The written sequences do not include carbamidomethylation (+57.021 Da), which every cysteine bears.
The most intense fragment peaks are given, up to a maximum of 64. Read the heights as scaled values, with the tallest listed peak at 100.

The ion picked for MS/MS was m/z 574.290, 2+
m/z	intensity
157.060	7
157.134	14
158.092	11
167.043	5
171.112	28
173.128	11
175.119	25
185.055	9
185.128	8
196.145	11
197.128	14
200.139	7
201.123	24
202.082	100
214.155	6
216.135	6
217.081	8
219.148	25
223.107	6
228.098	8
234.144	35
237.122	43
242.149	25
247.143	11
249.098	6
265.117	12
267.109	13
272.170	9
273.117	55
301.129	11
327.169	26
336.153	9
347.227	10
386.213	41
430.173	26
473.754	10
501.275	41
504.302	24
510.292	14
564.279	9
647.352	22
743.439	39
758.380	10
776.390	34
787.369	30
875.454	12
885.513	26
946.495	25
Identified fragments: 234.144 = y(2) +SK; 347.227 = y(3) +L; 510.292 = y(4) +Y; 647.352 = y(5) +H; 776.390 = y(6) +E; 875.454 = y(7) +V; 946.495 = y(8) +A; 473.754 = y(8)^2; 202.082 = b(2) +SN; 273.117 = b(3) +A; 216.135 = y(2)-H2O; 758.380 = y(6)-H2O; 185.055 = b(2)-NH3; 430.173 = int EHY
Candidates: {"SNAVEHYLSK": "99%"}
Modifications: none | Elemental formula: C50H78N14O17 | Backbone bonds with an ion: 7 of 9 | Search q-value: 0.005 | Measured neutral mass: 1146.565 Da

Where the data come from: Sample details: organism: Trichodesmium; material: colonies of mixed morphology; setting: open ocean surface, subtropical Atlantic; extract: SDS protein extract, tryptic digest. Digestion of the proteins employed trypsin. Source instrument: Q Exactive HF.